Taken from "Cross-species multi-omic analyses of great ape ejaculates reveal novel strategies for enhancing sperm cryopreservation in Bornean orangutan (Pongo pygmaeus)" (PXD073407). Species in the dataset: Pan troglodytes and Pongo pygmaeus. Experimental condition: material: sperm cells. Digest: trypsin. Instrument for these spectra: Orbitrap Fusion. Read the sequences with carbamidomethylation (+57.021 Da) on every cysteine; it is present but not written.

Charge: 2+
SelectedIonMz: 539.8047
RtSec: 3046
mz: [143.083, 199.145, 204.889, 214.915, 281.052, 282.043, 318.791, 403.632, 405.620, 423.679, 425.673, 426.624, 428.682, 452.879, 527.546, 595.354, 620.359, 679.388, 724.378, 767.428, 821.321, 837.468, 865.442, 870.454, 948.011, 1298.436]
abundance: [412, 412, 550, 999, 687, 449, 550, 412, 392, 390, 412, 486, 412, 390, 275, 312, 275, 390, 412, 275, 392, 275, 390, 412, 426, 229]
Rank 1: AAVIEYLTAK (prob. 0.85)
PTMs: none
Calculated monoisotopic mass: 1077.6070 Da
Error: -11.3 ppm
Intensity explained: 13%
Backbone bonds with an ion: 4 of 9
Source protein: Histone H2A (H2AB3, H2RHT0)
Protein's organism: Pan troglodytes
Precursor neutral mass: 1077.595 Da
Order taken from the database: Y6-K10
Fragment matches:
595.354 y5
724.378 y6
837.468 y7
143.083 b2